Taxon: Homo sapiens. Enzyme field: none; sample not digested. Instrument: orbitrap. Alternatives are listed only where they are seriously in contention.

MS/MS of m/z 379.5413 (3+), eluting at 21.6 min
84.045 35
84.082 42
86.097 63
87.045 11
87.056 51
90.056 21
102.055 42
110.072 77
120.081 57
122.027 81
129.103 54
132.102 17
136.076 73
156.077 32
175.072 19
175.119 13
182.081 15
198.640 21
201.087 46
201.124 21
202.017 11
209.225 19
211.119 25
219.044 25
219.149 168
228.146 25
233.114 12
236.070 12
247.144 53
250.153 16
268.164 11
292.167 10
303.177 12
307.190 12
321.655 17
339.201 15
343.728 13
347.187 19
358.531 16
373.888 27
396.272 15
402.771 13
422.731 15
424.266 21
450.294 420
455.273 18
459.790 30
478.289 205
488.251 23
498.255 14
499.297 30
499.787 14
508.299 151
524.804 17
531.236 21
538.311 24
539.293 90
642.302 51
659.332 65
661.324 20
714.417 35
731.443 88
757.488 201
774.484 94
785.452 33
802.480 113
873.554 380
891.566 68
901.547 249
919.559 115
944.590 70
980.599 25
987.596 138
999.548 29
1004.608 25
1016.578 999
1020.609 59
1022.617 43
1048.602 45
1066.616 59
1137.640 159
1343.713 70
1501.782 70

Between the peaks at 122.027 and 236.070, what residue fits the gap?
Here the gap is 114.043, a match for asparagine (N) with its residue mass of 114.043.

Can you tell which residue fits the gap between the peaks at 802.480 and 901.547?
A gap of 99.067 fits valine (V), residue mass 99.068.

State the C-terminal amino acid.
Cysteine, C.

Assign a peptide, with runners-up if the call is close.
ARLHPRAVNC
P(correct): 99%

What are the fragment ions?
m/z 86.097: imm(L/I)
m/z 87.056: imm(N)
m/z 110.072: imm(H)
m/z 122.027: y1
m/z 211.119: b2-NH3
m/z 219.044: y2-NH3
m/z 228.146: b2
m/z 236.070: y2
m/z 321.655: y6-NH3++
m/z 424.266: internal PRAV
m/z 450.294: a4
m/z 478.289: b4
m/z 499.297: b9-H2O++
m/z 499.787: b9-NH3++
m/z 508.299: b9++
m/z 538.311: internal PRAVN
m/z 642.302: y6-NH3
m/z 659.332: y6
m/z 714.417: b6-NH3
m/z 731.443: b6
m/z 774.484: a7
m/z 785.452: b7-NH3
m/z 802.480: b7
m/z 873.554: a8
m/z 901.547: b8